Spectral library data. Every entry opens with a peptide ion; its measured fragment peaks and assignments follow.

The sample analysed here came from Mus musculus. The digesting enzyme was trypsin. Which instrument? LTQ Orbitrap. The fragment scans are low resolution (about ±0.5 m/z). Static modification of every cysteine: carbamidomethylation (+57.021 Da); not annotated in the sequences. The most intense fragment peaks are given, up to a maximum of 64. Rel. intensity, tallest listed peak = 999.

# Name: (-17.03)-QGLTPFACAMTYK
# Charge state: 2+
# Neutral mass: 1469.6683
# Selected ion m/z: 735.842
| M/Z | abundance | Ion |
| :--- | :--- | :--- |
| 717.55 | 999 |  |
| 718.45 | 946 |  |
| 544.85 | 599 | y9++ |
| 1088.56 | 418 | y9 |
| 719.39 | 320 |  |
| 773.46 | 278 | y6 |
| 691.38 | 244 |  |
| 695.32 | 198 |  |
| 699.43 | 194 |  |
| 636.86 | 191 |  |
| 674.58 | 182 |  |
| 698.55 | 182 | b7 |
| 695.94 | 171 |  |
| 1089.81 | 157 |  |
| 545.52 | 155 |  |
| 607.61 | 152 |  |
| 550.35 | 145 |  |
| 726.86 | 138 | precursor-H2O++ |
| 689.42 | 135 |  |
| 654.66 | 129 |  |
| 519.33 | 120 |  |
| 844.61 | 109 | y7 |
| 600.44 | 105 |  |
| 721.16 | 101 |  |
| 708.05 | 101 |  |
| 682.16 | 100 |  |
| 620.66 | 95 |  |
| 673.42 | 94 |  |
| 536.23 | 92 |  |
| 383.27 | 92 | b4 |
| 640.43 | 88 |  |
| 604.53 | 88 |  |
| 411.30 | 87 | y3 |
| 670.81 | 87 |  |
| 709.02 | 80 |  |
| 473.25 | 79 |  |
| 493.45 | 79 |  |
| 716.13 | 79 |  |
| 929.54 | 77 | b9 |
| 1026.42 | 76 |  |
| 571.51 | 76 |  |
| 780.79 | 75 |  |
| 651.37 | 74 |  |
| 692.88 | 73 |  |
| 696.68 | 71 |  |
| 621.90 | 71 |  |
| 579.49 | 71 |  |
| 682.88 | 69 |  |
| 650.48 | 67 |  |
| 753.01 | 67 |  |
| 991.66 | 66 | y8 |
| 680.61 | 66 |  |
| 707.13 | 65 |  |
| 716.93 | 65 |  |
| 683.67 | 65 |  |
| 700.21 | 64 |  |
| 613.47 | 64 | y5 |
| 706.27 | 62 |  |
| 672.50 | 62 |  |
| 703.84 | 61 |  |
| 503.35 | 61 |  |
| 605.34 | 61 |  |
| 595.46 | 61 |  |
| 559.17 | 60 |  |
Assignment confidence: 99%

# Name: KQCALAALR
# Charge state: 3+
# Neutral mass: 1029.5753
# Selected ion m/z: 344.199
| M/Z | abundance | Ion |
| :--- | :--- | :--- |
| 327.21 | 999 |  |
| 430.27 | 288 | y4 |
| 334.86 | 186 |  |
| 301.19 | 179 | b5++ |
| 488.24 | 161 | b4 |
| 359.24 | 127 | y3 |
| 336.69 | 91 | b6++ |
| 215.60 | 74 | y4++ |
| 287.15 | 69 |  |
| 601.35 | 62 | b5 |
| 288.15 | 58 |  |
| 326.20 | 53 |  |
| 328.05 | 44 |  |
| 431.17 | 36 | y4 iso1 |
| 372.21 | 35 | b7++ |
| 322.72 | 29 |  |
| 244.57 | 27 | b4++ |
| 272.15 | 23 | y5++ |
| 313.94 | 21 |  |
| 325.29 | 17 |  |
| 543.41 | 17 | y5 |
| 489.22 | 15 | b4 iso1 |
| 230.65 | 14 |  |
| 544.33 | 13 |  |
| 360.14 | 12 | y3 iso1 |
| 672.45 | 12 |  |
| 335.76 | 11 |  |
| 180.06 | 11 |  |
| 417.27 | 10 |  |
| 602.47 | 10 | b5 iso1 |
Assignment confidence: 98%

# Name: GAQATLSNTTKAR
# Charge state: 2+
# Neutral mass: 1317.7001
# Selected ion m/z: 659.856
| M/Z | abundance | Ion |
| :--- | :--- | :--- |
| 777.54 | 999 | y7 |
| 651.34 | 784 | precursor-H2O++ |
| 890.62 | 559 | y8 |
| 991.67 | 494 | y9 |
| 650.66 | 428 |  |
| 587.32 | 379 |  |
| 642.41 | 355 |  |
| 596.10 | 340 | y11++ |
| 778.51 | 318 | y7 iso1 |
| 690.49 | 288 | y6 |
| 532.21 | 270 | y10++ |
| 1062.71 | 265 | y10 |
| 891.64 | 246 | y8 iso1 |
| 524.36 | 226 | b6-H2O |
| 992.70 | 194 | y9 iso1 |
| 1063.68 | 164 | y10 iso1 |
| 496.48 | 156 | y9++ |
| 576.43 | 113 | y5 |
| 641.61 | 108 |  |
| 475.33 | 106 | y4 |
| 691.52 | 99 | y6 iso1 |
| 578.53 | 98 |  |
| 257.10 | 93 | b3 |
| 643.20 | 93 |  |
| 328.15 | 84 | b4 |
| 246.13 | 82 | y2 |
| 1144.79 | 81 | b12 |
| 577.56 | 79 |  |
| 542.39 | 78 | b6 |
| 429.28 | 75 | b5 |
| 411.23 | 72 | b5-H2O |
| 523.19 | 72 |  |
| 619.24 | 66 |  |
| 629.51 | 66 | b7 |
| 525.31 | 63 |  |
| 974.63 | 61 | y9-NH3 |
| 628.85 | 59 |  |
| 545.58 | 56 |  |
| 374.37 | 55 | y3 |
| 644.46 | 55 |  |
| 588.26 | 53 |  |
| 611.45 | 52 | b7-H2O |
| 436.40 | 50 |  |
| 637.99 | 50 |  |
| 610.35 | 50 |  |
| 760.69 | 48 |  |
| 1045.67 | 47 |  |
| 637.19 | 46 |  |
| 652.09 | 46 |  |
| 552.70 | 46 |  |
| 633.82 | 45 |  |
| 507.22 | 44 |  |
| 1071.53 | 43 |  |
| 593.48 | 42 |  |
| 396.21 | 41 |  |
| 630.36 | 41 |  |
| 844.63 | 40 | b9 |
| 479.45 | 39 |  |
| 607.67 | 38 |  |
| 759.54 | 38 | y7-H2O |
| 594.47 | 37 |  |
| 633.08 | 37 |  |
| 412.23 | 36 |  |
| 620.28 | 35 |  |
Assignment confidence: 99%

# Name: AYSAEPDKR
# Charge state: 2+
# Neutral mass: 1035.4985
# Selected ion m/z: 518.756
| M/Z | abundance | Ion |
| :--- | :--- | :--- |
| 303.23 | 999 | y2 |
| 510.00 | 461 | precursor-H2O++ |
| 401.79 | 443 | y7++ |
| 802.53 | 329 | y7 |
| 734.41 | 268 | b7 |
| 304.18 | 198 |  |
| 509.17 | 196 |  |
| 500.46 | 180 |  |
| 501.31 | 162 |  |
| 715.50 | 156 | y6 |
| 207.05 | 140 | a2 |
| 644.41 | 134 | y5 |
| 504.21 | 121 | b5-H2O |
| 483.38 | 93 | y8++ |
| 733.48 | 91 |  |
| 175.07 | 91 | y1 |
| 735.41 | 89 | b7 iso1 |
| 803.56 | 88 | y7 iso1 |
| 716.52 | 86 | y6 iso1 |
| 502.15 | 73 |  |
| 235.07 | 68 | b2 |
| 392.80 | 67 |  |
| 486.95 | 64 |  |
| 402.39 | 64 |  |
| 375.19 | 62 | b4-H2O |
| 503.26 | 61 |  |
| 492.06 | 58 |  |
| 322.13 | 56 | b3 |
| 359.26 | 47 |  |
| 506.58 | 45 |  |
| 474.09 | 44 |  |
| 494.26 | 43 |  |
| 341.16 | 41 |  |
| 496.98 | 40 |  |
| 498.24 | 39 |  |
| 484.40 | 39 |  |
| 288.27 | 36 |  |
| 481.36 | 35 |  |
| 470.16 | 35 |  |
| 477.34 | 35 |  |
| 285.16 | 35 |  |
| 479.19 | 35 |  |
| 410.76 | 34 |  |
| 281.10 | 33 |  |
| 645.43 | 31 | y5 iso1 |
| 486.22 | 31 |  |
| 488.33 | 30 |  |
| 491.43 | 30 |  |
| 459.31 | 28 |  |
| 458.43 | 27 |  |
| 478.38 | 27 |  |
| 313.59 | 27 |  |
| 678.47 | 26 |  |
| 717.57 | 25 |  |
| 505.30 | 24 | b5-H2O iso1 |
| 420.36 | 24 |  |
| 426.55 | 24 |  |
| 270.28 | 24 |  |
| 208.01 | 24 |  |
| 476.22 | 24 |  |
| 522.20 | 24 | b5 |
| 489.33 | 23 |  |
| 461.00 | 22 |  |
| 457.47 | 22 |  |
Assignment confidence: 99%